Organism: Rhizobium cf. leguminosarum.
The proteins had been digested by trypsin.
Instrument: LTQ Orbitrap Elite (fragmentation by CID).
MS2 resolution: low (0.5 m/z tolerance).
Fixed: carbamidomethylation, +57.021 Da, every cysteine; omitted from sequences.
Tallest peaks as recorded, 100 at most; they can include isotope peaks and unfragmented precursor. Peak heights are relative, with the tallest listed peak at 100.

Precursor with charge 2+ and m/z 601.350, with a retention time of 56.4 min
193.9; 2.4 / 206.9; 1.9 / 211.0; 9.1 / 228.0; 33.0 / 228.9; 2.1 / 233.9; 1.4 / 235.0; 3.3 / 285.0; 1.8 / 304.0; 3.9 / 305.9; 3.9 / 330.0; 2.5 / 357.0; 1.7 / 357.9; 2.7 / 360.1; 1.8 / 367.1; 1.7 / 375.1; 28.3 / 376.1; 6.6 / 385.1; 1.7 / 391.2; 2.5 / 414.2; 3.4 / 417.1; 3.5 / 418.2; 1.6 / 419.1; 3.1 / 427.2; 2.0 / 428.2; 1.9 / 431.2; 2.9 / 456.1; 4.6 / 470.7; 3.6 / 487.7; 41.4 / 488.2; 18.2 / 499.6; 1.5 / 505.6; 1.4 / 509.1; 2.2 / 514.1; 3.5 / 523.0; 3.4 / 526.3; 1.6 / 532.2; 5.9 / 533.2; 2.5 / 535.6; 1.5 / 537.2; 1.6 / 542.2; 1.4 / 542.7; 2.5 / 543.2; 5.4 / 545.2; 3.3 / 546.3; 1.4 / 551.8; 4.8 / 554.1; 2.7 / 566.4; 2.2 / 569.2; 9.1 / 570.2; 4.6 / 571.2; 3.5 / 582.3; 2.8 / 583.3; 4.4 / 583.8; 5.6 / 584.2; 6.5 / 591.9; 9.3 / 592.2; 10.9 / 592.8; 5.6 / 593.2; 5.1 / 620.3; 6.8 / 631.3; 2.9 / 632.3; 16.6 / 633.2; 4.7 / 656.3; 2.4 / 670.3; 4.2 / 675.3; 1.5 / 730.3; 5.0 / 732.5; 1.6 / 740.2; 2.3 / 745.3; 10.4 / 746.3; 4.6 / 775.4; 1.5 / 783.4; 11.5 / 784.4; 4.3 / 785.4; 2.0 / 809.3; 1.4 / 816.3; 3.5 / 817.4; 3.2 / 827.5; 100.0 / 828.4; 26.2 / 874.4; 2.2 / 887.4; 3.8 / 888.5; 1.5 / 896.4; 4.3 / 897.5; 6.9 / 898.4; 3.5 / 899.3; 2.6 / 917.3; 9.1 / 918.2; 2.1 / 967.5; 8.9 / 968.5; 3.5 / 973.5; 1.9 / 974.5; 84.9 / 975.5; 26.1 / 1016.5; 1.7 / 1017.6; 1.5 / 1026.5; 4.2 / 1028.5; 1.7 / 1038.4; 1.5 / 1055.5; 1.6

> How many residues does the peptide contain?
11 residues in total.

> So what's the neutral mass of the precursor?
Mass (neutral) 1200.685 Da, computed as (m/z − 1.00728) × 2.

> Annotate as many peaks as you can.
y4 = 431.2; y5 = 532.2; y6 = 631.3; y7 = 730.3; y8 = 827.5; y9 = 974.5; y9(2+) = 487.7; b2 = 228.0; b3 = 375.1; b6 = 670.3; b2-NH3 = 211.0; p-H2O(2+) = 592.2; b3 M+1 = 376.1; y5 M+1 = 533.2; y8 M+1 = 828.4; y9 M+1 = 975.5

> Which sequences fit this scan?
{"VQFPVVTANVK": "99%"}